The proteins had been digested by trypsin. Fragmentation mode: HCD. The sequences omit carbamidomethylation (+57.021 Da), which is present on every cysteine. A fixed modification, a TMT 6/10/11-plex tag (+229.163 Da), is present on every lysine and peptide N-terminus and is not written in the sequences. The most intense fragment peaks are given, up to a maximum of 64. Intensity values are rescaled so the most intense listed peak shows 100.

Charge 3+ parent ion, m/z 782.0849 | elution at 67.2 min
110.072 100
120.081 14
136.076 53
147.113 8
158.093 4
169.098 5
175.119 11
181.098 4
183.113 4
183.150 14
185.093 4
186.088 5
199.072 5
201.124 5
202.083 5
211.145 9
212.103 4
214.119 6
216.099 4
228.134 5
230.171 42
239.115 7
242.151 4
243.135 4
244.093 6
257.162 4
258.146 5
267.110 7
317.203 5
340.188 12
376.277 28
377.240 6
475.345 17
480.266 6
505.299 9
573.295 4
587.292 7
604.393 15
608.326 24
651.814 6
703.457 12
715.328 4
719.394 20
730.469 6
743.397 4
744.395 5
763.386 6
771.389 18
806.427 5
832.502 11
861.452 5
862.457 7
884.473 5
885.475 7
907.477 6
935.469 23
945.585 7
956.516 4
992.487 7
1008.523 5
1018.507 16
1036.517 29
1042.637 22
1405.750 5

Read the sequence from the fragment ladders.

Precursor: m/z 782.0849; charge: 3+; neutral mass: 2343.233 Da.

y series, C-terminal residue first, counted from water plus a proton (19.018):
y1 376.277: +357.259 = K(+229.16)
y2 475.345: +99.068 = V
y3 604.393: +129.048 = E
y4 703.457: +99.064 = V
y5 832.502: +129.045 = E
y6 945.585: +113.083 = L/I
y7 1042.637: +97.052 = P
From the final y ion to the full peptide (MH+): 1301.60 = a gap that this step does not resolve

b ladder, read from the N-terminal end, beginning with a proton (1.007):
b1 377.240: +376.233 = F with the terminal +229.16
b2 505.299: +128.059 = Q
b4 719.394: +214.095 = possibly D + V
b5 806.427: +87.033 = S
b6 935.469: +129.042 = E
b7 1036.517: +101.048 = T

Between the cleavages of b 1036.517 and y 1042.637, by the precursor mass: 266.09 = possibly E + H

Result: FQ{214.095}SET{266.09}PLEVEVK, incomplete where a mass is shown. L is written for L/I.

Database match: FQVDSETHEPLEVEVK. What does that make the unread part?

214.095 Da is VD, whose residues add up to 214.095.
266.09 Da is HE, whose residues add up to 266.102.
The peptide's calculated mass is 2343.236 Da.

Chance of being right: 0.99
Assigned peaks: 110.07 -> imm H | 120.08 -> imm F | 183.15 -> internal PL-CO | 211.15 -> internal PL | 228.13 -> internal QV | 230.17 -> whole tag | 239.12 -> internal TH | 243.14 -> internal LE | 267.11 -> internal HE | 340.19 -> internal EPL | 376.28 -> y1 | 377.24 -> b1 | 475.35 -> y2 | 505.30 -> b2 | 587.29 -> b8 2+ | 604.39 -> y3 | 651.81 -> b9 2+ | 703.46 -> y4 | 719.39 -> b4 | 806.43 -> b5 | 832.50 -> y5 | 907.48 -> a6 | 935.47 -> b6 | 945.59 -> y6 | 1008.52 -> a7 | 1018.51 -> b7-H2O | 1036.52 -> b7 | 1042.64 -> y7